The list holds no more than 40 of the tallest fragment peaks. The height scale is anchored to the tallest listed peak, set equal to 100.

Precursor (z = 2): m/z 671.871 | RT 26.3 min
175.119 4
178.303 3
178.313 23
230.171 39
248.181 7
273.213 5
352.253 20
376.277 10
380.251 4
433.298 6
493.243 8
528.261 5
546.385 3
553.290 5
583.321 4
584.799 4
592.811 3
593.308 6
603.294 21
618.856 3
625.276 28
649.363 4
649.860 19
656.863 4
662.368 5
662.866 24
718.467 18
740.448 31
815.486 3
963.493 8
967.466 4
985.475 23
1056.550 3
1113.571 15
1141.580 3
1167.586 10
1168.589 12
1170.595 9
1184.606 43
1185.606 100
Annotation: intact tag at 230.171, y1 at 376.277, y2 at 433.298, y3 at 546.385, b4 at 625.276, precursor-H2O(2+) at 662.866, y5 at 718.467, b8 at 967.466, y8 at 1056.550
Potential peptides: {"(tmt)-GNSDATLGK(tmt) + a sodium ion in place of a proton (+21.982 Da) (site open)": "high, 90%"}
From protein: Fructose-bisphosphate aldolase 5, cytosolic (FBA5, O65581); Residues: 328-336

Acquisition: Sample: Arabidopsis thaliana. Sample conditions: strain: Col-4; material: seedlings; genotype: wild type; medium: half-strength Murashige and Skoog, 1% sucrose, agar; fraction: 5. Proteolysis: trypsin. Instrument used: Orbitrap Fusion Lumos. Fragmentation used: HCD.